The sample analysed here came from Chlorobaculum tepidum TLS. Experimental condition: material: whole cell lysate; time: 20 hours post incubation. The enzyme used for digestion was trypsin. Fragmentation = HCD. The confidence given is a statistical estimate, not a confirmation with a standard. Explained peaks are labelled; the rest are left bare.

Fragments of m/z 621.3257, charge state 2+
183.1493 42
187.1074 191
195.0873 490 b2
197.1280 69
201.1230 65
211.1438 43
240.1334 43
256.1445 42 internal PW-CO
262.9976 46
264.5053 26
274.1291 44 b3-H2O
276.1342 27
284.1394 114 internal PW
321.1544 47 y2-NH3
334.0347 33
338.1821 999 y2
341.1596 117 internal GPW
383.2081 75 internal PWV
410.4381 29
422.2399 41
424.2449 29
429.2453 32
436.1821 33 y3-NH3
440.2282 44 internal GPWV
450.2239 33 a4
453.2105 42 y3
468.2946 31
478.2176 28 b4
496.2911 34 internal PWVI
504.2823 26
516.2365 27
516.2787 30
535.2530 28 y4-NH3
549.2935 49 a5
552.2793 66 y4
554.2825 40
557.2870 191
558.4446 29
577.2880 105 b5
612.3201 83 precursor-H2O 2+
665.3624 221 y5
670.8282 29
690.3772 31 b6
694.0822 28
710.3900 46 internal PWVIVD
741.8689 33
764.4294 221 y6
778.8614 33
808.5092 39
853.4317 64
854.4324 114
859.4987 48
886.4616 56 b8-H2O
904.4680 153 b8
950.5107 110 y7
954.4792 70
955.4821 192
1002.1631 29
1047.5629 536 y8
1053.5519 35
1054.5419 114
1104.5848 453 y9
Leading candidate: HGPWVIVDYR (high)
Modifications: none; Calculated monoisotopic mass: 1240.6353 Da; Mass error: +1.3 ppm; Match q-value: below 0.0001; Source protein: Uncharacterized protein (CT1320.1, Q4W544); Protein positions: 98-107; Organism: Chlorobaculum tepidum; Measured neutral mass: 1240.637 Da